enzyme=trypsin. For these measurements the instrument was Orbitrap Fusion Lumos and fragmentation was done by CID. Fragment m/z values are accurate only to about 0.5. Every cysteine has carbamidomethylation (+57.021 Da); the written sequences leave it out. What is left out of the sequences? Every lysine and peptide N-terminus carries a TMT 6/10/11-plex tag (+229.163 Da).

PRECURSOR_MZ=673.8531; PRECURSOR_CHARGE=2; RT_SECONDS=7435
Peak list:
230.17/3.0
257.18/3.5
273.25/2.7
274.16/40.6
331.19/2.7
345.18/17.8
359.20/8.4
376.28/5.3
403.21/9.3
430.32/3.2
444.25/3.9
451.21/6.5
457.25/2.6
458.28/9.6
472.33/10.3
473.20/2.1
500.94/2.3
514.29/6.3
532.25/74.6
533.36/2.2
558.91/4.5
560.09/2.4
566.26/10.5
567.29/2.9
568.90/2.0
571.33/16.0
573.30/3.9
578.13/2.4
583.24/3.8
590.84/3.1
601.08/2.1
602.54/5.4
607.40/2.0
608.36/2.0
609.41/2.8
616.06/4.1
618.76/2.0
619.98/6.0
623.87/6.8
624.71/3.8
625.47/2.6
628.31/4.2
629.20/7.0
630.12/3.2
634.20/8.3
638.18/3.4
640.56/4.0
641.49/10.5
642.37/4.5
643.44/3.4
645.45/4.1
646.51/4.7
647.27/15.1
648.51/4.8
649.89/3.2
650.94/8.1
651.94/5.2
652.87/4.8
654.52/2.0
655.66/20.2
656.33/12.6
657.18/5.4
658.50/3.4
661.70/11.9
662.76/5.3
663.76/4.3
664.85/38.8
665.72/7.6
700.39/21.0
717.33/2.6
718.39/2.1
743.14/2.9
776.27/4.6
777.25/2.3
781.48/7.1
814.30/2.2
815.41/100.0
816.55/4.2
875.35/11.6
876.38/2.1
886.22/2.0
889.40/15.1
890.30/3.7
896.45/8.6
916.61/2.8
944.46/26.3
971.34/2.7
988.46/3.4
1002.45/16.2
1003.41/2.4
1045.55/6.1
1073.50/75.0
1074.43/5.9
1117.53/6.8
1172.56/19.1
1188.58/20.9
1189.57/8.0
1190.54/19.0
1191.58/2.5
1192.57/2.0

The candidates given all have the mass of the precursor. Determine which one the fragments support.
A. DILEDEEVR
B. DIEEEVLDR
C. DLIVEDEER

Option A, DILEDEEVR.

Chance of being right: 0.99
Peak labels: y2-NH3 (257.18) | y2 (274.16) | b1 (345.18) | y3 (403.21) | a2 (430.32) | b2 (458.28) | y4-H2O (514.29) | y4 (532.25) | y4 M+1 (533.36) | b3 (571.33) | y5 (647.27) | precursor-H2O²⁺ (664.85) | b4 (700.39) | y6 (776.27) | y6 M+1 (777.25) | b5 (815.41) | b5 M+1 (816.55) | y7 (889.40) | y7 M+1 (890.30) | b6 (944.46) | y8 (1002.45) | y8 M+1 (1003.41) | a7 (1045.55) | b7 (1073.50) | b7 M+1 (1074.43) | b8 (1172.56)